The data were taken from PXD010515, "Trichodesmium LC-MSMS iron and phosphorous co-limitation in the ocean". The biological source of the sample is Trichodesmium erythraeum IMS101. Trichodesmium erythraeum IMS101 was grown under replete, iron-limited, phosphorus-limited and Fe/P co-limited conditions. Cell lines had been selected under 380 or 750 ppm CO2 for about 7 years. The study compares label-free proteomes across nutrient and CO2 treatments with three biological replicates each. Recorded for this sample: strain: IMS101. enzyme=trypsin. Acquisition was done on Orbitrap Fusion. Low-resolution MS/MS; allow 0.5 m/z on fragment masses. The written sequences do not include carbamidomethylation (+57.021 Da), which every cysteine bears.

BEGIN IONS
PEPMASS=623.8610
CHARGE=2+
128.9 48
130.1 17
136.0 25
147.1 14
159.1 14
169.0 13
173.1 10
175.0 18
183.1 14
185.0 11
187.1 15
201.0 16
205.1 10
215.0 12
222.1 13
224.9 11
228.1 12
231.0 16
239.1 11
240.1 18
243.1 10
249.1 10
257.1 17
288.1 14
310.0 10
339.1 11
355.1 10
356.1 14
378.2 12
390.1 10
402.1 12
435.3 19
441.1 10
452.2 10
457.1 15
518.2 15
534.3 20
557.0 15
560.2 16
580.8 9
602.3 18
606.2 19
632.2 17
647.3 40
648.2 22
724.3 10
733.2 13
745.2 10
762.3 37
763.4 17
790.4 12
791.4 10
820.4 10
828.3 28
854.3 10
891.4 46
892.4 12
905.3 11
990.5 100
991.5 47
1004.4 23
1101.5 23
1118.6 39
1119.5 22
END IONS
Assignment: KQVEDIVIFR
Assignment confidence: 99%
Molecular formula: C57H95N15O16; Share of listed intensity explained: 47%; Bonds covered: 8 of 9; Protein match: ATP-binding region, ATPase-like (Tery_4127, Q10X89); Location: 376-385; Protein's organism: Trichodesmium erythraeum; Residues the ladder does not order: I8-F9
Peak annotations:
mz,ion
990.5,y8
991.5,y8 M+1
891.4,y7
647.3,y5
1118.6,y9
762.3,y6
1101.5,y9-17
1119.5,y9 M+1
648.2,y5 M+1
534.3,y4
435.3,y3
240.1,b2-17
175.0,y1
257.1,b2
763.4,y6 M+1
457.1,a4
356.1,b3
892.4,y7 M+1
239.1,b2-18
339.1,b3-17